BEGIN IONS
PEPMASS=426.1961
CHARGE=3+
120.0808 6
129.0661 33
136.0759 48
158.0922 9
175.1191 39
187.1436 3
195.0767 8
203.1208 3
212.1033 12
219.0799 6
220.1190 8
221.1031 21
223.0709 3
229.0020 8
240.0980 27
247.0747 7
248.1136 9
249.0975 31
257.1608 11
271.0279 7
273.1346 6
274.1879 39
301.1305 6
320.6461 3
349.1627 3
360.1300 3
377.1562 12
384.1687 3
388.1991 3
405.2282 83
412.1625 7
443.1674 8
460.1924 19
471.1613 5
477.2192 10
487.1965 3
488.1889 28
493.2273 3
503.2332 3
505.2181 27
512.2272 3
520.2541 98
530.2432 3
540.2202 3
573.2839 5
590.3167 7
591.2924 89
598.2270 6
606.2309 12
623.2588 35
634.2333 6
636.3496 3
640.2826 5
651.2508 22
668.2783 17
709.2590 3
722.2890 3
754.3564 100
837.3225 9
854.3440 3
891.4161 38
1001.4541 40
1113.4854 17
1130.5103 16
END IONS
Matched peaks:
y1 +R	175.1191
y2 +V	274.1879
y3 +M	405.2282
y3(2+)	203.1208
y4 +D	520.2541
y5 +A	591.2924
y6 +Y	754.3564
y7 +H	891.4161
y1-NH3	158.0922
y2-NH3	257.1608
y3-NH3	388.1991
y4-NH3	503.2332
y5-H2O	573.2839
y8-H2O	1001.4541
y9-NH3	1130.5103
b2-H2O	240.0980
b4-H2O	505.2181
b5-H2O	668.2783
b7-H2O	854.3440
int DM-CO	219.0799
int DM	247.0747
int HY-CO	273.1346
int HY	301.1305
int HYAD	487.1965
Imm-Y	136.0759
Sequence: EQQHYADMVR, probability 99%
PTMs: none | Formula: C53H81N17O18S | Bonds covered: 7 of 9 | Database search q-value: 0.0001 | Neutral mass: 1275.566 Da

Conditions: Species in the dataset: Spodoptera frugiperda and Trichoplusia ni. Conditions of this sample: strain: High Five; material: cells; extract: tryptic peptides, high pH reversed-phase prefractionated; method: MaxQuant Andromeda peak list, HCD FTMS. The peptides come from proteins digested with trypsin. Fragments with a clear isotope pattern were recalculated as singly charged ions.